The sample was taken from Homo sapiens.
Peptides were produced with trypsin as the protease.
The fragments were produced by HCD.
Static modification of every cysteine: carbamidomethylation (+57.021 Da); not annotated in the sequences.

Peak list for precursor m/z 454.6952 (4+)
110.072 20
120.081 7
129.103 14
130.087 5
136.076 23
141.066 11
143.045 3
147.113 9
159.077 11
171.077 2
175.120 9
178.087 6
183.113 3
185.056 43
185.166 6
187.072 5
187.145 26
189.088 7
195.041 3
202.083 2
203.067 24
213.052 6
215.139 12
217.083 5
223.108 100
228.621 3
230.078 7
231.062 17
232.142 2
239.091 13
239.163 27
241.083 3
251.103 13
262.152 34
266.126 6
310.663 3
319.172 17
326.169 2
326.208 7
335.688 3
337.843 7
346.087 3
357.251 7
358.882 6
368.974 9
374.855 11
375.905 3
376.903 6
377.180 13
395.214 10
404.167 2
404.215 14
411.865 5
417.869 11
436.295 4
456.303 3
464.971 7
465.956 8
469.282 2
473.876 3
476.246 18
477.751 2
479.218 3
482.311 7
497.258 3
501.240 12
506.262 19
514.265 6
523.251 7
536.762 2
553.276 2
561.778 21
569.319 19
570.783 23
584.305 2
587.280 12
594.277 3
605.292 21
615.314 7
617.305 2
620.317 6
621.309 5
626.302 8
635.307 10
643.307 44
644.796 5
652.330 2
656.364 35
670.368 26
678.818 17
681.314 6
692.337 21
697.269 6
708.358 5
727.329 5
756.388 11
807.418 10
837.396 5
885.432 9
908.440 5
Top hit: DDDNSEEGFHTIHSGR
Probability: 99%
PTMs: none
Elemental formula: C73H106N24O31
Monoisotopic mass: 1814.7456 Da
Mass error: +3.4 ppm
Matched intensity: 28%
Protein match: Arrestin domain-containing protein 3 (ARRDC3, Q96B67)
Neutral mass: 1814.752 Da
Residues the ladder does not order: none
Peaks accounted for: 110.072 = imm H | 120.081 = imm F | 175.120 = y(1) | 203.067 = a(2) | 213.052 = b(2)-H2O | 228.621 = y(4) 2+ | 231.062 = b(2) | 232.142 = y(2) | 319.172 = y(3) | 335.688 = y(6) 2+ | 337.843 = y(9) 3+ | 346.087 = b(3) | 395.214 = y(7)-H2O 2+ | 404.215 = y(7) 2+ | 477.751 = y(8) 2+ | 497.258 = y(9)-H2O 2+ | 506.262 = y(9) 2+ | 561.778 = y(10)-H2O 2+ | 569.319 = y(5) | 570.783 = y(10) 2+ | 626.302 = y(11)-H2O 2+ | 635.307 = y(11) 2+ | 670.368 = y(6) | 678.818 = y(12) 2+ | 727.329 = y(13)-NH3 2+ | 807.418 = y(7)